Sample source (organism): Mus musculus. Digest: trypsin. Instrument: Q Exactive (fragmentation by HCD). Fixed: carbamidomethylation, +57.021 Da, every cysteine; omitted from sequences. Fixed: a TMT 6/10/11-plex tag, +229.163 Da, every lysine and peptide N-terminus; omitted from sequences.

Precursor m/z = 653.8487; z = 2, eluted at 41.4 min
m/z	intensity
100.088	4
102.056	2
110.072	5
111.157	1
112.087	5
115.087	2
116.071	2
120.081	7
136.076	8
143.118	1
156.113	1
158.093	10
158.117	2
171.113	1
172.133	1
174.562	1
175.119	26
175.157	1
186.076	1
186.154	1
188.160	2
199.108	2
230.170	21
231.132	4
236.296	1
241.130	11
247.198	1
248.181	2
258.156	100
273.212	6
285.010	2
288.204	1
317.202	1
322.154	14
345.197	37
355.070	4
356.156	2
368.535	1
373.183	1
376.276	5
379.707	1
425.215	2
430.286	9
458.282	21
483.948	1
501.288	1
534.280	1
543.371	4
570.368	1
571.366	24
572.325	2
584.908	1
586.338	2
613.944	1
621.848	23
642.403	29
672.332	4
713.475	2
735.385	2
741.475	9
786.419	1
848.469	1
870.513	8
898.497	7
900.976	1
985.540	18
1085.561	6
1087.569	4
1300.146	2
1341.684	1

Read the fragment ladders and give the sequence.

Taking the precursor at m/z 653.8487 with its charge of 2+, we get a neutral mass of 1305.683 Da.

Stepping through the b ions from the N-terminus, beginning from a proton (1.007):
b1 345.197: +344.190 = D with the terminal +229.16
b2 458.282: +113.085 = L/I
b3 571.366: +113.084 = L/I
b4 642.403: +71.037 = A
b5 741.475: +99.072 = V
b6 870.513: +129.038 = E
b7 985.540: +115.027 = D
Spacing between the final b ion and MH+ minus water: 303.14 = perhaps M(+15.99) + R (order unknown)

These steps get as far as DLLAVED[303.14 Da], leaving the gaps open. Any L could be I.

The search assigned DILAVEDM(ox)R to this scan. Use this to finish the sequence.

M(ox)R weighs 303.137, for the gap of 303.14.
Calculated mass 1305.680 Da; observed 1305.683 Da.

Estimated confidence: 99%
Annotation: 175.119 y1; 322.154 y2; 425.215 y7++; 345.197 b1; 458.282 b2; 571.366 b3; 642.403 b4; 741.475 b5; 870.513 b6; 985.540 b7; 158.093 y1-NH3; 258.156 y2-CH4SO; 373.183 y3-CH4SO; 672.332 y6-CH4SO; 898.497 y8-CH4SO; 317.202 a1; 430.286 a2; 543.371 a3; 713.475 a5; 621.848 prec-CH4SO++; 143.118 AV-CO internal; 171.113 AV internal; 102.056 immonium E; 112.087 immonium R-NH3; 230.170 intact tag